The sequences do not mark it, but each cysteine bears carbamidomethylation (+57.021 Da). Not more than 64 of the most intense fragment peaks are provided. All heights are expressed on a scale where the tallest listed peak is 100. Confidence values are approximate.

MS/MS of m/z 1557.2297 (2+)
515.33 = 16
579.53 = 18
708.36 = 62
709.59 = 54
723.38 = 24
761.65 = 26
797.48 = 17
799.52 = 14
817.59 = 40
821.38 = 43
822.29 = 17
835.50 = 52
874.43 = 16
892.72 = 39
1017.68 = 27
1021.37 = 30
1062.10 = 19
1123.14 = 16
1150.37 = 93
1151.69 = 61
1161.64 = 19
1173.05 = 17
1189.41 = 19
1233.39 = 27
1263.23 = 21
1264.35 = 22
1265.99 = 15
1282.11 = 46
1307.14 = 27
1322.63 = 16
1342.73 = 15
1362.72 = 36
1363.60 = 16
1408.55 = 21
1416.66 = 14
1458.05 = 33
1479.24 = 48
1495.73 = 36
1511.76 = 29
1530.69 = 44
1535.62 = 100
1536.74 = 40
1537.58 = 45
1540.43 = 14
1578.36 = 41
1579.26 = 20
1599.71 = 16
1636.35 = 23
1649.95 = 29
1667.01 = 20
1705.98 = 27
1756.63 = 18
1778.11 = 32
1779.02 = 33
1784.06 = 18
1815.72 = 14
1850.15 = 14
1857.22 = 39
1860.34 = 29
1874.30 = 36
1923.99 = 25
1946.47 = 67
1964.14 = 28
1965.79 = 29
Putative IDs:
  TGDDYVAIGADEEELGSQIEEAIYQEIR	fairly confident, 90%
Modified residues: none; Chemical formula: C133H205N33O53; Calculated monoisotopic mass: 3112.4360 Da; Bond coverage: 9 of 27; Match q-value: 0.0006; Neutral mass: 3112.445 Da
Annotation: y5 at 708.36 | y6 at 821.38 | y6 13C at 822.29 | b8 at 835.50 | b9-H2O or y7-H2O at 874.43 | y7 at 892.72 | y8 at 1021.37 | y9 at 1150.37 | b12-H2O at 1189.41 | y23(2+) at 1282.11 | y13 at 1535.62 | y13 13C at 1536.74 | y15 at 1778.11 | y15 13C at 1779.02

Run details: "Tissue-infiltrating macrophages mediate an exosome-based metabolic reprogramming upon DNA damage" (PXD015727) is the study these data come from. Source organism: Mus musculus. Sample conditions: run type: fraction series; material: bone marrow-derived macrophage conditioned medium; medium: serum-free medium; time: 24 hours culture; extract: SDS-PAGE gel slices, in-gel trypsin digest. The enzyme used for digestion was trypsin. The measurements were made on LTQ Orbitrap. The fragment scans are low resolution (about ±0.5 m/z).